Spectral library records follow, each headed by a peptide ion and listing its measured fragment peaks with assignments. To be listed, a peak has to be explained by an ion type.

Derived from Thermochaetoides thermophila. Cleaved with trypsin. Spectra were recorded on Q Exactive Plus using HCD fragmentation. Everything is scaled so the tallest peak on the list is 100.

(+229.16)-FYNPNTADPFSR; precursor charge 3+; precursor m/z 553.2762
506.271	100 [y4]
654.343	74 [b3]
540.301	31 [b2]
230.170	19 [intact tag]
377.237	17 [b1]
793.383	16 [y7]
621.297	15 [y5]
692.335	12 [y6]
626.349	12 [a3]
212.102	10 [internal NP]
253.639	9 [y4++]
175.119	8 [y1]
890.403	7 [y8-NH3]
865.439	7 [b5]
907.426	6 [y8]
409.218	6 [y3]
512.305	6 [a2]
489.242	5 [y4-NH3]
136.075	5 [imm. Y]
889.414	5 [y8-H2O]
349.242	4 [a1]
494.232	3 [y9-NH3++]
120.080	3 [imm. F]
How sure: 0.99

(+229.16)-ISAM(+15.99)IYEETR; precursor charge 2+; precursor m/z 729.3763
697.378	100 [p-CH4SO++]
276.166	11 [y2]
1051.503	10 [y9-CH4SO]
230.169	9 [intact tag]
343.253	6 [b1]
1118.592	5 [b8-CH4SO]
175.118	5 [y1]
697.439	5 [b5-CH4SO]
315.258	4 [a1]
989.548	4 [b7-CH4SO]
860.506	2 [b6-CH4SO]
501.323	2 [b3]
893.433	2 [y7-CH4SO]
430.286	2 [b2]
405.208	2 [y3]
1164.585	2 [b8-H2O]
1115.501	2 [y9]
648.357	2 [b4]
964.469	2 [y8-CH4SO]
136.075	2 [imm. Y]
584.360	2 [b4-CH4SO]
259.139	2 [y2-NH3]
761.442	2 [b5]
810.399	1 [y6]
1182.586	1 [b8]
1053.542	1 [b7]
720.875	1 [p-H2O++ isotope]
720.370	1 [p-H2O++]
How sure: 0.99

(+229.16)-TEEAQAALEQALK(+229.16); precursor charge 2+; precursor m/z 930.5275
230.170	100 [intact tag]
376.275	89 [y1]
788.398	71 [b5]
922.019	67 [p-NH3++]
859.434	67 [b6]
589.302	52 [b3]
489.359	48 [y2]
1001.617	47 [y7]
660.339	46 [b4]
1172.595	45 [b9]
688.455	43 [y4]
560.396	42 [y3]
1043.555	41 [b8]
460.259	37 [b2]
817.499	36 [y5]
1072.656	36 [y8]
921.523	36 [p-H2O++]
1300.657	28 [b10]
1371.691	24 [b11]
1271.752	21 [y10]
331.217	21 [b1]
1200.713	18 [y9]
760.403	17 [a5]
561.308	17 [a3]
1485.778	15 [b12 isotope]
1484.775	15 [b12]
1400.796	14 [y11]
632.344	12 [a4]
1529.829	8 [y12]
432.264	8 [a2]
303.222	7 [a1]
831.441	6 [a6]
How sure: 0.99

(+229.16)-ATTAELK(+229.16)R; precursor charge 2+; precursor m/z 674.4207
665.909	100 [p-NH3++]
230.170	31 [intact tag]
665.414	27 [p-H2O++]
175.119	27 [y1]
1047.634	18 [y7]
301.206	15 [b1]
703.382	11 [b5]
645.461	11 [y3]
946.585	8 [y6]
587.367	7 [b7++]
273.211	7 [a1]
402.255	6 [b2]
774.505	4 [y4]
845.541	4 [y5]
503.301	4 [b3]
574.338	3 [b4]
816.468	3 [b6]
How sure: 0.99

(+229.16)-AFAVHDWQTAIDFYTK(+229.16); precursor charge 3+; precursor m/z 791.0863
435.736	100 [b6++]
902.480	76 [y5]
618.380	60 [b4]
634.323	57 [b9-H2O++]
787.453	50 [y4]
592.804	46 [b8++]
870.465	39 [b6]
640.385	37 [y3]
477.322	37 [y2]
1015.563	35 [y6]
1187.646	31 [y8]
528.776	29 [b7++]
519.311	29 [b3]
376.274	29 [y1]
1086.600	28 [y7]
110.071	23 [imm. H]
378.222	22 [b5++]
230.169	18 [intact tag]
755.440	18 [b5]
669.841	17 [b10-H2O++]
792.901	17 [b12++]
643.329	15 [b9++]
679.348	14 [b10++ isotope]
678.847	13 [b10++]
253.092	11 [internal HD]
159.091	10 [imm. W]
1056.544	9 [b7]
448.274	8 [b2]
1315.706	8 [y9]
590.385	8 [a4]
1298.684	5 [y9-NH3]
1028.547	5 [a7]
274.118	5 [internal DW-CO]
136.075	4 [imm. Y]
301.206	4 [b1]
1184.595	4 [b8]
567.229	4 [internal HDWQ]
727.443	4 [a5]
302.113	4 [internal DW]
120.080	3 [imm. F]
583.800	3 [b8-H2O++]
884.470	3 [y5-H2O]
How sure: 0.99